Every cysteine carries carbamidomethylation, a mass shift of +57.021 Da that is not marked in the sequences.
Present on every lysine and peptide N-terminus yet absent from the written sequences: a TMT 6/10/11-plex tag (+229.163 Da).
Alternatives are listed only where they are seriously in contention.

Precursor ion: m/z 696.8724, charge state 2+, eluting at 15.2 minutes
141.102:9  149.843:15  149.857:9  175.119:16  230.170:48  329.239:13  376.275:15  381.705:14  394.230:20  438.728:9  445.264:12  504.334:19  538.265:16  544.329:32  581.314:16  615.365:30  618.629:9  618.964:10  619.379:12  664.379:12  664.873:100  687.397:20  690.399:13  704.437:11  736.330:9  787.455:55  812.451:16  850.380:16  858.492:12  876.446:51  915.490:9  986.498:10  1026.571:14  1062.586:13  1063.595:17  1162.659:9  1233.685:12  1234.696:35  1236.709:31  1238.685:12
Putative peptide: ILSGGEEGM[+15.9949]VR (90%)
Modifications: oxidation on M9
Elemental formula: C55[13C]4H102N15[15N]O20S
Monoisotopic mass: 1391.7282 Da
Error: +1.5 ppm
Explained intensity: 25%
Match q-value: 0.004
Stretches of unproven order: I1-S3, G8-V10
Interpreted peaks:
141.102:9 [unassigned]  149.843:15 [unassigned]  149.857:9 [unassigned]  175.119:16 [y1]  230.170:48 [whole tag]  329.239:13 [unassigned]  376.275:15 [unassigned]  381.705:14 [unassigned]  394.230:20 [unassigned]  438.728:9 [unassigned]  445.264:12 [unassigned]  504.334:19 [unassigned]  538.265:16 [unassigned]  544.329:32 [unassigned]  581.314:16 [unassigned]  615.365:30 [unassigned]  618.629:9 [unassigned]  618.964:10 [unassigned]  619.379:12 [unassigned]  664.379:12 [unassigned]  664.873:100 [precursor-64(2+)]  687.397:20 [unassigned]  690.399:13 [unassigned]  704.437:11 [unassigned]  736.330:9 [y6]  787.455:55 [unassigned]  812.451:16 [unassigned]  850.380:16 [y8]  858.492:12 [unassigned]  876.446:51 [unassigned]  915.490:9 [b7]  986.498:10 [unassigned]  1026.571:14 [unassigned]  1062.586:13 [unassigned]  1063.595:17 [unassigned]  1162.659:9 [unassigned]  1233.685:12 [unassigned]  1234.696:35 [unassigned]  1236.709:31 [unassigned]  1238.685:12 [unassigned]

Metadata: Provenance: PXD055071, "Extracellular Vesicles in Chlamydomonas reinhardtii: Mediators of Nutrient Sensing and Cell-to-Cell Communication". The sample derives from Chlamydomonas reinhardtii. The sample: material: extracellular vesicles from culture medium. The proteins were cleaved with trypsin. These are HCD spectra acquired on Orbitrap Fusion.